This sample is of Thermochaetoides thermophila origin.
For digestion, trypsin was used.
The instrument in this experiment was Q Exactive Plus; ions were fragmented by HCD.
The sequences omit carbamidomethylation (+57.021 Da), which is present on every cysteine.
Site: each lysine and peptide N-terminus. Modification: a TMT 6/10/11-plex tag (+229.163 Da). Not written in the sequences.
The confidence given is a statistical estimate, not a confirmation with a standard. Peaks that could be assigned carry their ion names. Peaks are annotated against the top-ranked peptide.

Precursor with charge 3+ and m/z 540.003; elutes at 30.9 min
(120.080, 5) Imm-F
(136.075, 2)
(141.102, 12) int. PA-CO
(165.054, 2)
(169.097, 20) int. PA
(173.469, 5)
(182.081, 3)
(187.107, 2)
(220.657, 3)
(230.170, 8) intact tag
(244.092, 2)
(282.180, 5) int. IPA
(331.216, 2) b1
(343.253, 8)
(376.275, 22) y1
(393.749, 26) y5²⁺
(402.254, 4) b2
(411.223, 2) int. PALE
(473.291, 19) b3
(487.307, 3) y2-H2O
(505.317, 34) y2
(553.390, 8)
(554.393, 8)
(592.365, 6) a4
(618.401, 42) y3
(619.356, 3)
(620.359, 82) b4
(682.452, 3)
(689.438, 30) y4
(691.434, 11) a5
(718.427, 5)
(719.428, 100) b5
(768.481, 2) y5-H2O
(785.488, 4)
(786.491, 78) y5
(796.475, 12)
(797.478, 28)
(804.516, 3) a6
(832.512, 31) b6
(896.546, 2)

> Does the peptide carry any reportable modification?
No, there is none to report.

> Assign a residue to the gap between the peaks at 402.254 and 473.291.
Measured gap 71.037 versus residue mass 71.037: a match to alanine (A).

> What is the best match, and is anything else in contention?
TAAFVIPALEK
Probability correct: 0.99